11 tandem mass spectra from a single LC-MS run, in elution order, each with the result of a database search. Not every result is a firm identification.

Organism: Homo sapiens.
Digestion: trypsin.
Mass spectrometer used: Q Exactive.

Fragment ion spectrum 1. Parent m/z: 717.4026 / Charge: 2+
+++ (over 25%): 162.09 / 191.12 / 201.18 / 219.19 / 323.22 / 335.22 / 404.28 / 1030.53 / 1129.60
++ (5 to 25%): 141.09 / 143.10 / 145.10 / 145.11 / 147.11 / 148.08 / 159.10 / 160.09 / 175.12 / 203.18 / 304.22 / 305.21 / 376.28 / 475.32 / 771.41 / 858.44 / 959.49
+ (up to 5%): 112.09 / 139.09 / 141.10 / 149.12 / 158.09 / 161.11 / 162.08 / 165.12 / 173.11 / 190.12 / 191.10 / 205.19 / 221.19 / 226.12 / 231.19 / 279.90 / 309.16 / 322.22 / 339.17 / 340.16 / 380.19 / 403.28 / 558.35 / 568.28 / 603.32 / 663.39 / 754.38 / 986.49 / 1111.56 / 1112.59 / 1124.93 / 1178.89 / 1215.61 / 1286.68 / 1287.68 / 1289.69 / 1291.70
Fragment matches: 112.09 imm(R-NH3); 158.09 y(1)-NH3; 175.12 y(1); 226.12 int. PAG; 376.28 a(1); 404.28 b(1); 475.32 b(2); 558.35 b(3)-H2O; 603.32 y(6); 663.39 b(4); 754.38 y(8)-NH3; 771.41 y(8); 858.44 y(9); 959.49 y(10); 1030.53 y(11)
Putative peptide: (+304.21)-VATSPAGTAQAR
Match probability: 99%
Chemical formula: C53[13C]7H104N19[15N]O20
Cleavages seen: 6 of 11
Source protein: Basement membrane-specific heparan sulfate proteoglycan core protein (HSPG2, P98160)
Stretches of unproven order: P5-A6, G7-A11

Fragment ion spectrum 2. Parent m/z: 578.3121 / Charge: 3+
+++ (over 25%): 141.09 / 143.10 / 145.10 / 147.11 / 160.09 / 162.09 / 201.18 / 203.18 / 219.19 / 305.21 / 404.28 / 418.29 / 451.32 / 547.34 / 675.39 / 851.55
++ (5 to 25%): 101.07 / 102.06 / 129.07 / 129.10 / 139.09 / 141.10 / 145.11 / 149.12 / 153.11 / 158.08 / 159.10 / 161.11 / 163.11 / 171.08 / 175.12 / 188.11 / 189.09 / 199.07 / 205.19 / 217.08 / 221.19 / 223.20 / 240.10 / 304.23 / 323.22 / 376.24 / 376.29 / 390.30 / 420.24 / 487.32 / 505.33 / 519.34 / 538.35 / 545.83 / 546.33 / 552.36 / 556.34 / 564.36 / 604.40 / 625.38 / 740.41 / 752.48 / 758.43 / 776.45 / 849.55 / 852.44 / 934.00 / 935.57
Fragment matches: 101.07 imm(Q); 102.06 imm(E); 305.21 tag ion; 390.30 a(1); 418.29 b(1); 451.32 y(1); 519.34 a(2); 538.35 y(2); 547.34 b(2); 625.38 y(3); 675.39 b(3); 740.41 y(4); 758.43 b(4)-H2O; 776.45 b(4)
Putative peptide: (+304.21)-LEQTSEDSSK(+304.21) via the M+1 peak
Match probability: 99%
Chemical formula: C58[13C]14H122N18[15N]2O28
Cleavages seen: 8 of 9
Source protein: 5'-nucleotidase (NT5E, P21589)
Stretches of unproven order: S5-E6

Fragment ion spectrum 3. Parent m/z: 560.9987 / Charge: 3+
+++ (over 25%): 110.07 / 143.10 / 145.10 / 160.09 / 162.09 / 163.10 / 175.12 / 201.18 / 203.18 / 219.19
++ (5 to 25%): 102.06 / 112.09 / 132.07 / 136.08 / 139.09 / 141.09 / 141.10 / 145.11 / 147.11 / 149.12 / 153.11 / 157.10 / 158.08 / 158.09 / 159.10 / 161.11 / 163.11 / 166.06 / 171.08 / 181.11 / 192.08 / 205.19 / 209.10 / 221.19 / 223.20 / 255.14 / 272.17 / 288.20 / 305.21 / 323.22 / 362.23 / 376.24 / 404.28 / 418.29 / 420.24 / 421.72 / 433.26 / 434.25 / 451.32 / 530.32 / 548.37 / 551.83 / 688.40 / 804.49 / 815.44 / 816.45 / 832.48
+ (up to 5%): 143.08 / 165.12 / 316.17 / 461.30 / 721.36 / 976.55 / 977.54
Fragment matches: 102.06 imm(E); 112.09 imm(R-NH3); 158.09 y(1)-NH3; 175.12 y(1); 255.14 y(2)-NH3; 272.17 y(2); 434.25 b(1); 721.36 b(4)
Putative peptide: (+304.21)-EETGAALK(+304.21)PR via the M+1 peak
Match probability: 45%

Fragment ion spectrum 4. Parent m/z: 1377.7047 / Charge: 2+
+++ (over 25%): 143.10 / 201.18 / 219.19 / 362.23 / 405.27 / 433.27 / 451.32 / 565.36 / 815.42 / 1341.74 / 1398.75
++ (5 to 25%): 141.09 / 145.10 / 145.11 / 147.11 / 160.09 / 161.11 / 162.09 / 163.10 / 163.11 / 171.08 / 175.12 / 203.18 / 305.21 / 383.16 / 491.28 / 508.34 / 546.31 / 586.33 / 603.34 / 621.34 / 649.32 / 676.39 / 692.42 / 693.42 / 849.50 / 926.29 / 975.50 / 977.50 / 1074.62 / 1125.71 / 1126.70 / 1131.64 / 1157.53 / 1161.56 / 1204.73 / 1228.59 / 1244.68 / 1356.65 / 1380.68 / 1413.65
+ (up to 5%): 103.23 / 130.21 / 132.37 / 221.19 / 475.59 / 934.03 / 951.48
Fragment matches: 171.08 int. P(+15.99)G; 305.21 tag ion; 362.23 b(1); 383.16 int. P(+15.99)GPD; 405.27 a(2); 433.27 b(2); 451.32 y(1); 508.34 y(2); 546.31 b(3); 565.36 y(3); 603.34 b(4); 676.39 y(4)-NH3; 693.42 y(4); 815.42 b(6); 849.50 y(6); 1074.62 y(8); 1131.64 y(9); 1157.53 b(10); 1161.56 y(22) 2+; 1228.59 b(11); 1244.68 y(10); 1341.74 y(11); 1356.65 b(12); 1398.75 y(12); 1413.65 b(13)
Putative peptide: (+304.21)-GAP(+15.99)GPDGNNGAQGPP(+15.99)GPQGVQGGK(+304.21)
Match probability: 75%

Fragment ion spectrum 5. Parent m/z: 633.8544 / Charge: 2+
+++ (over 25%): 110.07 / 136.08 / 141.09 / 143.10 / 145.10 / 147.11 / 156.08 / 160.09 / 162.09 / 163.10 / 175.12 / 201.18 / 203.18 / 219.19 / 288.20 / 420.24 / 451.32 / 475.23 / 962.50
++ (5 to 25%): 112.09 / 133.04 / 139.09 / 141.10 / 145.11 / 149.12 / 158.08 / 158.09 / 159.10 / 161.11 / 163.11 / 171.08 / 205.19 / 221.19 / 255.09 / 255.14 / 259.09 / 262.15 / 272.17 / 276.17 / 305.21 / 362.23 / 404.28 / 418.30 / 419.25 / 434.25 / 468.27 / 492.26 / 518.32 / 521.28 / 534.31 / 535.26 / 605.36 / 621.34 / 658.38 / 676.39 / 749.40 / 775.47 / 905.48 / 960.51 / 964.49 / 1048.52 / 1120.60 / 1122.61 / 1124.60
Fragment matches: 112.09 imm(R-NH3); 158.09 y(1)-NH3; 175.12 y(1); 362.23 b(1); 419.25 b(2); 475.23 y(4)-NH3; 492.26 y(4); 518.32 b(3); 605.36 b(4); 658.38 b(5)-H2O; 676.39 b(5); 749.40 y(7); 775.47 b(6); 905.48 y(9)
Putative peptide: (+304.21)-GGVSAVP(+15.99)GFR
Match probability: 70%

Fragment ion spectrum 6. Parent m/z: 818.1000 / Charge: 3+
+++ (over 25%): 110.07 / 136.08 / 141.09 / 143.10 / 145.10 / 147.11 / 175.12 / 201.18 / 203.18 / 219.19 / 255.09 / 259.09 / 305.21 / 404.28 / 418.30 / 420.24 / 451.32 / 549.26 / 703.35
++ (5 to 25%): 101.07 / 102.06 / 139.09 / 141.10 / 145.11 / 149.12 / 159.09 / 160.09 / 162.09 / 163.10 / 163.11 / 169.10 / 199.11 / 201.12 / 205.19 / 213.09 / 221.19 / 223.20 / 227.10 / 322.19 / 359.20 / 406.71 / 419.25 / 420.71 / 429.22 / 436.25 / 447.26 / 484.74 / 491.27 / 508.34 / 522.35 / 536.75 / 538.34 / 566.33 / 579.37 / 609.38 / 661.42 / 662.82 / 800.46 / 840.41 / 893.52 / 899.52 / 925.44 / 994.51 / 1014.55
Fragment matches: 101.07 imm(Q); 102.06 imm(E); 110.07 imm(H); 175.12 y(1); 305.21 tag ion; 359.20 y(3); 420.24 b(1); 420.71 b(5) 2+; 484.74 b(6) 2+; 491.27 b(2); 549.26 b(7) 2+; 662.82 b(9) 2+; 703.35 b(4); 800.46 y(7); 840.41 b(5); 899.52 y(8); 1014.55 y(9)
Putative peptide: (+304.21)-DAPDHQELNLDVSLQLPSR via the M+1 peak
Match probability: 99%
Chemical formula: C98[13C]7H171N30[15N]O36
Cleavages seen: 12 of 18
Source protein: Complement C3 (C3, P01024)
Stretches of unproven order: P3-D4, L8-N9, S13-L16, P17-S18

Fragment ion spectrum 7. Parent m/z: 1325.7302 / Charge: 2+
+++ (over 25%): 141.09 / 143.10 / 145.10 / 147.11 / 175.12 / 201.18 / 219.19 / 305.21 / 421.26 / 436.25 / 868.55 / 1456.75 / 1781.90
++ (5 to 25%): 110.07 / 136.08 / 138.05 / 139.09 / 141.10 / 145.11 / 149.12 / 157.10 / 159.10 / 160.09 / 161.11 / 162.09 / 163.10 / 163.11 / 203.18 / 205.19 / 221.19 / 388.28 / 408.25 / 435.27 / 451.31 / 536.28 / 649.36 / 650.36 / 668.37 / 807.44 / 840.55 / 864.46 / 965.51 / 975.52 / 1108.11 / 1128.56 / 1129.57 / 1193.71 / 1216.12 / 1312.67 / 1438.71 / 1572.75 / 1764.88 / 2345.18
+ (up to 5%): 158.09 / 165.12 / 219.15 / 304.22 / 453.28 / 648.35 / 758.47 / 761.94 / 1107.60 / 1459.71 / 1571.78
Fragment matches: 136.08 imm(Y); 158.09 y(1)-NH3; 175.12 y(1); 408.25 a(1); 421.26 y(3); 436.25 b(1); 536.28 y(4); 649.36 y(5); 650.36 y(5) 13C; 758.47 int. K(+304.21)PLD; 807.44 y(7); 840.55 a(2); 864.46 y(8); 868.55 b(2); 965.51 y(9); 1107.60 y(18) 2+; 1128.56 y(10); 1129.57 y(10) 13C; 1193.71 b(5); 1312.67 y(12); 1438.71 y(14)-H2O; 1456.75 y(14); 1571.78 y(15); 1764.88 y(17)-NH3; 1781.90 y(17)
Putative peptide: (+304.21)-MK(+304.21)PLDGSALYTGSALDFVR via the M+1 peak
Match probability: 99%
Chemical formula: C105[13C]14H193N29[15N]2O34S
Cleavages seen: 13 of 18
Source protein: Collagen alpha-3(VI) chain (COL6A3, P12111)
Stretches of unproven order: P3-L4, G6-S7, A8-L9, S13-A14, F17-V18

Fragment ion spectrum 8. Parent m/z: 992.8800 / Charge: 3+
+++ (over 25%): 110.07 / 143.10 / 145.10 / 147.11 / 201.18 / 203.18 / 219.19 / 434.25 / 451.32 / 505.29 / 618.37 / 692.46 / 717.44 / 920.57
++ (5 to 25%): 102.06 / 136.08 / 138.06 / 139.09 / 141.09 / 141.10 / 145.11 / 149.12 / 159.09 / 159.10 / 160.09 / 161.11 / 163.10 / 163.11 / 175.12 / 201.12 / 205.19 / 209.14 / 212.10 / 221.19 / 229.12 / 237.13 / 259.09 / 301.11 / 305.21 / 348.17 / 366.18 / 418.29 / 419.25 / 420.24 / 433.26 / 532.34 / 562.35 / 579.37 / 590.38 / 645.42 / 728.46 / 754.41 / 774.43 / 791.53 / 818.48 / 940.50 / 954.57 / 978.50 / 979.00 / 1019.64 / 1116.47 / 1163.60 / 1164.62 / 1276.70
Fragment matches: 102.06 imm(E); 110.07 imm(H); 201.12 int. VT; 209.14 int. HV-CO; 229.12 int. DL; 237.13 int. HV; 259.09 int. EE; 301.11 int. GQD; 305.21 tag ion; 348.17 int. EHV-H2O; 366.18 int. EHV; 434.25 b(1); 451.32 y(1); 505.29 b(2); 562.35 y(2)-NH3; 579.37 y(2); 590.38 a(3); 618.37 b(3); 692.46 y(3); 717.44 b(4); 791.53 y(4); 818.48 b(5); 920.57 y(5); 978.50 b(15) 2+; 979.00 b(15) 2+ 13C; 1019.64 y(6); 1163.60 b(8); 1276.70 b(9)
Putative peptide: (+304.21)-EAIVTSEELGQDLEHVEVLQK(+304.21) via the M+2 peak
Match probability: 99%
Chemical formula: C116[13C]14H216N32[15N]2O44
Cleavages seen: 13 of 20
Source protein: Spectrin alpha chain, non-erythrocytic 1 (SPTAN1, Q13813)
Stretches of unproven order: S6-E8, G10-H15

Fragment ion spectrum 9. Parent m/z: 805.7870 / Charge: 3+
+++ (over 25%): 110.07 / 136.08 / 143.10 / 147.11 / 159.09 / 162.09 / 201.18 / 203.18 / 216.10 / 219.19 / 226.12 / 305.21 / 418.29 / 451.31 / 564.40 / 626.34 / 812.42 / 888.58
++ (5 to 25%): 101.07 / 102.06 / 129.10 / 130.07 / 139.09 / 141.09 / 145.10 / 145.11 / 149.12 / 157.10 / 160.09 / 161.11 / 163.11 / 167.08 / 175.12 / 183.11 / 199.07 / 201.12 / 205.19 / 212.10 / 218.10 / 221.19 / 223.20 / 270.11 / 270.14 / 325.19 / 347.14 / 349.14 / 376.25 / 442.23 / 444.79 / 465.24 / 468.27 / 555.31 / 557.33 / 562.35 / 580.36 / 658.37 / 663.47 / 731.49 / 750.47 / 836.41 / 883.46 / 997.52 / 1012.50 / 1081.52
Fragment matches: 101.07 imm(Q); 102.06 imm(E); 136.08 imm(Y); 159.09 imm(W); 325.19 int. NLP; 444.79 y(5) 2+; 451.31 y(1); 468.27 b(1); 555.31 b(2); 564.40 y(2); 626.34 b(3); 663.47 y(3); 812.42 b(4); 883.46 b(5); 888.58 y(5); 1012.50 b(6); 1081.52 b(7)-H2O
Putative peptide: (+304.21)-YSAWAESVTNLPQVIK(+304.21) via the M+1 peak
Match probability: 90%
Other possibilities: (+304.21)-YSAWAESVTN(+0.98)LPQVIK(+304.21) 5%
A deamidated peptide is hard to tell from a heavier isotope of the unmodified one.
Chemical formula: C97[13C]14H176N26[15N]2O31
Cleavages seen: 10 of 15
Source protein: Complement component C7 (C7, P10643)
Stretches of unproven order: S7-L11, P12-Q13

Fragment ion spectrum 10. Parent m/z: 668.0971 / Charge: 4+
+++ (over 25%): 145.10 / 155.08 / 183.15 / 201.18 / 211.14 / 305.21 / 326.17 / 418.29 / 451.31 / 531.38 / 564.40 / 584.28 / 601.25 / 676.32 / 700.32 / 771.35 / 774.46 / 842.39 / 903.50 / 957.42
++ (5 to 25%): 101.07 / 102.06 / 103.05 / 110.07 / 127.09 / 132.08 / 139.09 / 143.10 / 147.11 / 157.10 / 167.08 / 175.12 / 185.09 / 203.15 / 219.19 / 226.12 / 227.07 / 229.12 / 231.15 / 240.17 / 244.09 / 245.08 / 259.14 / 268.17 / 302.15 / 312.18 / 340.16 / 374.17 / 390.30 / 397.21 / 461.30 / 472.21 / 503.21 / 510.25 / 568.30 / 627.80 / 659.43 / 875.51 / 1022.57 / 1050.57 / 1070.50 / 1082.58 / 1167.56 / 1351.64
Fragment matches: 101.07 imm(Q); 102.06 imm(E); 110.07 imm(H); 127.09 int. PG-CO; 155.08 int. PG; 157.10 int. PS-CO; 167.08 int. PS-H2O; 175.12 y(1); 183.15 int. IP-CO; 185.09 int. PS; 211.14 int. IP; 227.07 int. DE-H2O; 229.12 int. LD; 244.09 int. QD; 245.08 int. DE; 268.17 int. PGI; 302.15 int. FPG; 305.21 tag ion; 312.18 y(2); 326.17 int. PLD; 374.17 int. EFP; 390.30 a(1); 397.21 int. PLDA; 418.29 b(1); 472.21 y(3); 510.25 int. PSPLD; 531.38 b(2); 584.28 y(10) 2+; 601.25 y(4); 627.80 y(11) 2+; 659.43 b(3); 676.32 y(12) 2+; 700.32 y(5); 771.35 y(6); 774.46 b(4); 842.39 y(7); 875.51 a(5); 903.50 b(5); 957.42 y(8); 1022.57 a(6); 1050.57 b(6); 1070.50 y(9); 1167.56 y(10); 1351.64 y(12)
Putative peptide: (+304.21)-LLQDEFPGIPSPLDAAVEC(+57.02)HR via the M+1 peak
Match probability: 99%
Chemical formula: C111[13C]7H186N31[15N]O36S
Cleavages seen: 18 of 20
Source protein: Hemopexin (HPX, P02790)
Stretches of unproven order: P7-I9

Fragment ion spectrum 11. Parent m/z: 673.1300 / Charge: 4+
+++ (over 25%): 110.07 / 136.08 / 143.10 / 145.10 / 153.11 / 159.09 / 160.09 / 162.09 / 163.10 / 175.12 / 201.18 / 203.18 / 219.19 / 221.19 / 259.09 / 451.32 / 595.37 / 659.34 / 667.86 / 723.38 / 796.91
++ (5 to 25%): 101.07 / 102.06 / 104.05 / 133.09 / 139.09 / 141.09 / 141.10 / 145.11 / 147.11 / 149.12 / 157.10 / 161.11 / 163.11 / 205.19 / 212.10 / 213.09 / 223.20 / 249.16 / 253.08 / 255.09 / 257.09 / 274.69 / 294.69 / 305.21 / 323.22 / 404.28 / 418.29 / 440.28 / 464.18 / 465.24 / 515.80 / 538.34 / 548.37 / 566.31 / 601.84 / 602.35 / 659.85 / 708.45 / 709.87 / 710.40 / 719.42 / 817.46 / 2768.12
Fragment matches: 101.07 imm(Q); 102.06 imm(E); 136.08 imm(Y); 305.21 tag ion; 451.32 y(1); 515.80 b(6) 2+; 538.34 y(2); 566.31 b(7) 2+; 595.37 y(3); 601.84 b(8) 2+; 659.34 b(9) 2+; 708.45 y(4); 723.38 b(10) 2+; 796.91 b(11) 2+
Putative peptide: (+304.21)-RPELTETADQFILYLGSK(+304.21)
Match probability: 99%
Chemical formula: C108[13C]14H197N29[15N]2O36
Cleavages seen: 10 of 17
Source protein: Laminin subunit alpha-4 (LAMA4, Q16363)
Stretches of unproven order: R1-E6, I12-Y14